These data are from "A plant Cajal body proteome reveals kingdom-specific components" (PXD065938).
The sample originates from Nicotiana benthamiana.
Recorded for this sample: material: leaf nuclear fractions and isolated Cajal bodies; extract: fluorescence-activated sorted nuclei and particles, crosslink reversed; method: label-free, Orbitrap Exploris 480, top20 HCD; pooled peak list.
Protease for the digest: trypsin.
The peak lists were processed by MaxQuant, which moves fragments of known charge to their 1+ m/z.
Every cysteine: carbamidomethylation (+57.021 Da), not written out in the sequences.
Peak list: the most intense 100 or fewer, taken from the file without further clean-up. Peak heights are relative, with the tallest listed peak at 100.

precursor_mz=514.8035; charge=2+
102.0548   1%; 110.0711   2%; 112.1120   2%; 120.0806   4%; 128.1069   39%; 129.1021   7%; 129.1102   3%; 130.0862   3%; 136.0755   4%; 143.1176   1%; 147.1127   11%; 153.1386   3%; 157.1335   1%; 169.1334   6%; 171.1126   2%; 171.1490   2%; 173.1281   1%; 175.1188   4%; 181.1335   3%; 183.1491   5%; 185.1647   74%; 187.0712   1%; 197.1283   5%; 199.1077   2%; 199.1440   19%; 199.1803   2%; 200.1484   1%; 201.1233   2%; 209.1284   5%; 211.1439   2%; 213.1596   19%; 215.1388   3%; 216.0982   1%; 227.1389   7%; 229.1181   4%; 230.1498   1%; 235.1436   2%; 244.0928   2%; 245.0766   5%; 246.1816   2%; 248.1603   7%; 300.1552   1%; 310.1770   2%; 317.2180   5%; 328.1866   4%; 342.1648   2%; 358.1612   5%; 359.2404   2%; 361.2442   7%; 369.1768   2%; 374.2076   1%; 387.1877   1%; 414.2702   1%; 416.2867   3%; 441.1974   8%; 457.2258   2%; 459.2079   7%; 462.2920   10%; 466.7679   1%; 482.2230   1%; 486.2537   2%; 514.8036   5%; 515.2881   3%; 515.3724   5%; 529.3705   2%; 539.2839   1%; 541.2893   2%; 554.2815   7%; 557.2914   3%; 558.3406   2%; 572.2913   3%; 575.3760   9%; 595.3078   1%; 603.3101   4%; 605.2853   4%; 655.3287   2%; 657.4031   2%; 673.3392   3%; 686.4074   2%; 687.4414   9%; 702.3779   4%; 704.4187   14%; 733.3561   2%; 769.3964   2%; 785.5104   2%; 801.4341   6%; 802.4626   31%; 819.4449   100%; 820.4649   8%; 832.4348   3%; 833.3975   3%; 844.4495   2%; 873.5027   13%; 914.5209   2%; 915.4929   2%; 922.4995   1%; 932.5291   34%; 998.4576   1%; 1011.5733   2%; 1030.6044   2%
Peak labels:
* 147.1127 = y1
* 246.1816 = y2
* 317.2180 = y3
* 416.2867 = y4
* 529.3705 = y5
* 687.4414 = y7
* 802.4626 = y8
* 873.5027 = y9
* 227.1389 = b2
* 342.1648 = b3
* 129.1021 = y1-H2O
* 130.0862 = y1-NH3
* 209.1284 = b2-H2O
* 482.2230 = b5-H2O
* 595.3078 = b6-H2O
* 128.1069 = a1
* 199.1440 = a2
* 514.8036 = parent++
* 244.0928 = int(ADG)
* 387.1877 = int(DGTL)
* 129.1102 = a1 isotope
* 200.1484 = a2 isotope
Candidates, best first: {"(ac)-LADGTLVAVK": "85%"}
Elemental formula: C46H81N11O15 | Calculated mass: 1027.5914 Da | Error: +1.1 ppm | Intensity explained: 27% | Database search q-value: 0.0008 | Neutral mass: 1027.592 Da | Residues the ladder does not order: G4-T5